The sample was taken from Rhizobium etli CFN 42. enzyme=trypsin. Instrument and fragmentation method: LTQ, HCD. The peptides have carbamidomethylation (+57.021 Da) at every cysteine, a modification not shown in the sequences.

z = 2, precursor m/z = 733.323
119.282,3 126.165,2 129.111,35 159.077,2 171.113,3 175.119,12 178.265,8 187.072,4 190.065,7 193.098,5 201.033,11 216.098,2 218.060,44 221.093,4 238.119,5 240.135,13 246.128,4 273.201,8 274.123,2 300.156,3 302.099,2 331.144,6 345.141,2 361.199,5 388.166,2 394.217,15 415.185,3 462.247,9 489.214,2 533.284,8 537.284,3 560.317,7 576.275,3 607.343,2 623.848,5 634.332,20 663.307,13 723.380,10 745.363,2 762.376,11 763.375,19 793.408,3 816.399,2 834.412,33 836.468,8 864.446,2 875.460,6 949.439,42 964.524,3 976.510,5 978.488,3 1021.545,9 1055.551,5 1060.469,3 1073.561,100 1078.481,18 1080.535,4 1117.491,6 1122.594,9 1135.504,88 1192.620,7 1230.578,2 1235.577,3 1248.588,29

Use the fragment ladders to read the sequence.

Precursor m/z = 733.323, charge = 2+, neutral mass = 1464.631 Da.

y series, reading in from the C-terminus, initial value water plus a proton (19.018):
y1 175.119: +156.101 = R
y2 361.199: +186.080 = W
y3 462.247: +101.048 = T
y4 533.284: +71.037 = A
y5 634.332: +101.048 = T
y6 763.375: +129.043 = E
y7 834.412: +71.037 = A
y8 949.439: +115.027 = D
y9 1078.481: +129.042 = E
y10 1135.504: +57.023 = G
y11 1248.588: +113.084 = L/I
Gap between the last y ion and the whole peptide (MH+): 217.05 = a gap that may be C(+57.02) + G (this step gives no order)

b ladder, starting at 1.007 for a proton, read from the N-terminus:
b2 218.060: +217.053 = a gap that may be C(+57.02) + G (this step gives no order)
b3 331.144: +113.084 = L/I
b4 388.166: +57.022 = G

From these steps alone: <gap 217.053>LGEDAETATWR. L is written for L/I.

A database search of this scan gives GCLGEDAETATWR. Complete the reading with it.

The gap of 217.053 is GC(cam), calculated 217.052.
Its calculated mass is 1464.630 Da, and the precursor gives 1464.631.

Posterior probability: 0.99
Annotation: 1135.504 y10 | 218.060 b2 | 949.439 y8 | 834.412 y7 | 1248.588 y11 | 634.332 y5 | 763.375 y6 | 1078.481 y9 | 175.119 y1 | 462.247 y3 | 533.284 y4 | 190.065 a2 | 331.144 b3 | 1117.491 y10-H2O | 361.199 y2 | 187.072 int. GE | 246.128 int. CL-CO | 171.113 int. LG | 415.185 int. LGED | 300.156 int. LGE | 1060.469 y9-H2O | 302.099 int. GED | 274.123 int. CL | 816.399 y7-H2O | 388.166 b4 | 1230.578 y11-H2O | 159.077 int. GE-CO | 745.363 y6-H2O